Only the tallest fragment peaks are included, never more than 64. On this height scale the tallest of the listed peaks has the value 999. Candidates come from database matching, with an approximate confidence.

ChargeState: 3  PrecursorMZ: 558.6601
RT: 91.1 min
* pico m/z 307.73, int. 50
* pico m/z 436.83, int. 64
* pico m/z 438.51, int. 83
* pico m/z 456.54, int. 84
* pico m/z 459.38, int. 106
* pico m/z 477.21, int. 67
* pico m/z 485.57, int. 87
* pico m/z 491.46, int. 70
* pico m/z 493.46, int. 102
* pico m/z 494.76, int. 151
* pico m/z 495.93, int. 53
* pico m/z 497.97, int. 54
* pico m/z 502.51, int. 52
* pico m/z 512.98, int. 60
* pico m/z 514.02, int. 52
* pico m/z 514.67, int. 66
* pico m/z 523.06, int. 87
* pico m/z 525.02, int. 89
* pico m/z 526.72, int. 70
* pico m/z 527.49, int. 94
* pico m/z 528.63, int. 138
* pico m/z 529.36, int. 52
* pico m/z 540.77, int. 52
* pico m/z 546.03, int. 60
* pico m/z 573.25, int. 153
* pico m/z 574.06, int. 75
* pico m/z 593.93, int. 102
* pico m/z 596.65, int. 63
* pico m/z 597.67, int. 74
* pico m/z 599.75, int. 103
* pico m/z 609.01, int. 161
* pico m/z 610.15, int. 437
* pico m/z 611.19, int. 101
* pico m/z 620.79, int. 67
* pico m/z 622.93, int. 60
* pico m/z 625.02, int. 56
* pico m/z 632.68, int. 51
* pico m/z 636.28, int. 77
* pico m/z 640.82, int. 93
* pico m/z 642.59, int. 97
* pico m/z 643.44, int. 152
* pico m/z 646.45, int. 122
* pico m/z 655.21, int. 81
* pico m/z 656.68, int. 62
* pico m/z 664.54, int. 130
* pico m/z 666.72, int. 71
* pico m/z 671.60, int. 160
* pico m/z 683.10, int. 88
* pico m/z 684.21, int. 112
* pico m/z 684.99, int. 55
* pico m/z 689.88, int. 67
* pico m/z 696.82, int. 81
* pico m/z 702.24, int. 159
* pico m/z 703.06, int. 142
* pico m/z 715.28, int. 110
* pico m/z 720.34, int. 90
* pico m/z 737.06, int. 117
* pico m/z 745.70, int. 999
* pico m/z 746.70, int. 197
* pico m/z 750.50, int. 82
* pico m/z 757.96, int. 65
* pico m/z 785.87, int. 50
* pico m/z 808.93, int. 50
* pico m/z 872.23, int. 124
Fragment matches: {"459.38": "y4", "671.60": "y6", "610.15": "y11^2", "702.24": "y13^2", "745.70": "y14^2", "502.51": "b10^2", "715.28": "b14^2", "750.50": "b15^2", "493.46": "b10-H2O^2"}
Candidates:
1. ALSALPEHAILVNVAR - confident, 99%
Mods: none
Precursor error: -2.4 ppm
Matched intensity: 32%
Bond coverage: 7 of 15
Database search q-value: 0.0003
Species: Haloferax volcanii

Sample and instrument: The sample derives from Haloferax volcanii. The sample: material: cytoplasmic extract, nickel affinity eluate; extract: His6-tag co-affinity isolation, tryptic digest. Protease: trypsin. The mass spectrometer used was LTQ Orbitrap Velos, with CID as the fragmentation method. Fragments were measured at unit resolution, so match them within 0.5 m/z.